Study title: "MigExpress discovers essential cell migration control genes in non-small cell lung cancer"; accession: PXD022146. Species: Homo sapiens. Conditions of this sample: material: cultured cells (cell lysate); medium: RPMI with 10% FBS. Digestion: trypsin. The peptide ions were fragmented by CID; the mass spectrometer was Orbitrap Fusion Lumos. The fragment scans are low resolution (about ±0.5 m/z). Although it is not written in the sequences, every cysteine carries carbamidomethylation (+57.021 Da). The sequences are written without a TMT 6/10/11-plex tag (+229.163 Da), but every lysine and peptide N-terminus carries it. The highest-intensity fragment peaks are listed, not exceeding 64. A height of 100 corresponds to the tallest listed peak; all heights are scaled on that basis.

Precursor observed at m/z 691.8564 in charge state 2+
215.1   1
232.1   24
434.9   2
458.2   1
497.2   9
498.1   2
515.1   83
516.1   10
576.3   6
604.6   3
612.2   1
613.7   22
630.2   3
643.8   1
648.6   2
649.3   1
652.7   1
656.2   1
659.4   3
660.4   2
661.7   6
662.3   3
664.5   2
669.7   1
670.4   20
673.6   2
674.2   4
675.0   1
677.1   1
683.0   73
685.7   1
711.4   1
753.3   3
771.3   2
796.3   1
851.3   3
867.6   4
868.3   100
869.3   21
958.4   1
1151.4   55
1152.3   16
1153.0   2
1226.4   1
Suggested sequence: YFGRDPADGR (prob. 90%)
Modified residues: only the fixed ones | Elemental formula: C58[13C]4H92N17[15N]O18 | Error: +3.0 ppm | Share of listed intensity explained: 81% | Bond coverage: 4 of 9 | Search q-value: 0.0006 | Order not shown by the fragments: Y1-R4, P6-D8
Assignments: 868.3 b5, 515.1 y5, 683.0 precursor-H2O++, 1151.4 b8, 232.1 y2, 869.3 b5 isotope, 1152.3 b8 isotope, 516.1 y5 isotope, 497.2 y5-H2O, 576.3 b8++, 753.3 b4, 851.3 b5-NH3, 604.6 b9++, 630.2 y6, 612.2 y6-H2O